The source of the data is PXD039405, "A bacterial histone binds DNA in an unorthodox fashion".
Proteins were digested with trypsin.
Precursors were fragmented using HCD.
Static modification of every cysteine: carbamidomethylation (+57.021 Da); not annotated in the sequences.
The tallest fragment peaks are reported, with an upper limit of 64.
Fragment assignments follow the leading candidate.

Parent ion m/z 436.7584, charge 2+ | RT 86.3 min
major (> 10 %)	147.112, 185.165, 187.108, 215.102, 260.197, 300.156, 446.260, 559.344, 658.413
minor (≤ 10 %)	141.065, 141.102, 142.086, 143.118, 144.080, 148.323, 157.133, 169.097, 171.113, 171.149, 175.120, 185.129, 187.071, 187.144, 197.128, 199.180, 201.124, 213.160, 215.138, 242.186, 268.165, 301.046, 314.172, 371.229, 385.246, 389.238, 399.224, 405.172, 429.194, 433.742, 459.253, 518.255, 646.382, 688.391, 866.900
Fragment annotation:
143.12  int IG-CO
147.11  y1
171.11  int IG
185.17  int VI-CO
187.07  int GE
187.11  a2
213.16  int VI
215.10  b2
242.19  y2-H2O
260.20  y2
300.16  int IGE
314.17  b3
371.23  y3-H2O
389.24  y3
399.22  int VIGE
446.26  y4
559.34  y5
658.41  y6
Proposed sequence: DVVIGELK (confidence 99%)
Modified residues: none
Formula: C39H69N9O13
Mass error: +0.9 ppm
Backbone bonds with an ion: 6 of 7
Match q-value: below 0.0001
Organism: Bdellovibrio bacteriovorus
Precursor neutral mass: 871.502 Da
Order not shown by the fragments: D1-V2